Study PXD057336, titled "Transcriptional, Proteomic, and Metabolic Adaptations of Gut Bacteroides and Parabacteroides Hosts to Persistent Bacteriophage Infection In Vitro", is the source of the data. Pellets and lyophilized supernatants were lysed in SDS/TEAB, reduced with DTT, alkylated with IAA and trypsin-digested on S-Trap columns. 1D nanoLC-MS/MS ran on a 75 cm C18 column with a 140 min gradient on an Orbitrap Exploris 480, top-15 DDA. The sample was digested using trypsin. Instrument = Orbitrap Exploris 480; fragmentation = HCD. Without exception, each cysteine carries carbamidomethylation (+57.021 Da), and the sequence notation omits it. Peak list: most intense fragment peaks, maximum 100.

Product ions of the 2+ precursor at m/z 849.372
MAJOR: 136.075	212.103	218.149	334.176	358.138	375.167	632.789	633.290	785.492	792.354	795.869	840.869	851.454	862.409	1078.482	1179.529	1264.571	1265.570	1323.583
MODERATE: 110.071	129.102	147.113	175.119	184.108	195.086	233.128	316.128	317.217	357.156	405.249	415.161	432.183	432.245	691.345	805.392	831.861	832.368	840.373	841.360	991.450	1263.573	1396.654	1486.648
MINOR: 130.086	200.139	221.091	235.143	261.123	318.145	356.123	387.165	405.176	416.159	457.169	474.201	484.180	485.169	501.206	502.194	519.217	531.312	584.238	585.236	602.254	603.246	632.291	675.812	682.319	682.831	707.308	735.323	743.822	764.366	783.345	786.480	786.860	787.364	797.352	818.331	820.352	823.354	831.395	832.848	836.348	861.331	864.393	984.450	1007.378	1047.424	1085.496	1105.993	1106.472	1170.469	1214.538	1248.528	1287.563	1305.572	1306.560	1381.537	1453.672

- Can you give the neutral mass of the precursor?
  The value is 1696.729 Da, the product of (m/z − 1.00728) and 2.

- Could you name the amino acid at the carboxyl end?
  That is lysine (K).

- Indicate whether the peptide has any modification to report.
  The answer is no.

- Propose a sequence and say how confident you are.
  NPYGSTSEGNCVDVAK (confident)

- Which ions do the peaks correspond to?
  [(136.075, "Imm-Y"), (1323.583, "y13+"), (1078.482, "y10+"), (792.354, "y15++"), (862.409, "y8+"), (375.167, "b3+"), (218.149, "y2+"), (358.138, "b3-NH3+"), (1179.529, "y11+"), (212.103, "b2+"), (840.869, "precursor-NH3++"), (147.113, "y1+"), (357.156, "b3-H2O+"), (1486.648, "y14+"), (184.108, "a2+"), (991.450, "y9+"), (432.245, "y4+"), (317.217, "y3+"), (840.373, "precursor-H2O++"), (129.102, "y1-H2O+"), (415.161, "b4-NH3+"), (805.392, "y7+"), (233.128, "internal PY-CO"), (432.183, "b4+"), (691.345, "y6+"), (502.194, "b5-NH3+"), (519.217, "b5+"), (602.254, "b6-H2O+"), (130.086, "y1-NH3+"), (221.091, "internal YG"), (743.822, "y14++"), (318.145, "internal PYG"), (531.312, "y5+"), (1305.572, "y13-H2O+"), (261.123, "internal PY"), (783.345, "y15-H2O++"), (1306.560, "y13-NH3+"), (1381.537, "b13+"), (200.139, "y2-H2O+"), (836.348, "b8+"), (501.206, "b5-H2O+"), (603.246, "b6-NH3+"), (405.176, "internal PYGS"), (818.331, "b8-H2O+"), (474.201, "internal CVDV")]

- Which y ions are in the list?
  y1, y2, y3, y4, y5, y6, y7, y8, y9, y10, y11, y13, y14 and y15.

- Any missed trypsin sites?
  No missed sites.

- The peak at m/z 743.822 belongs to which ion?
  m/z 743.822 is assigned as y14++, that is, the last 14 residues (YGSTSEGNCVDVAK), charge 2+.

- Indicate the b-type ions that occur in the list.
  b2, b3, b4, b5, b8 and b13.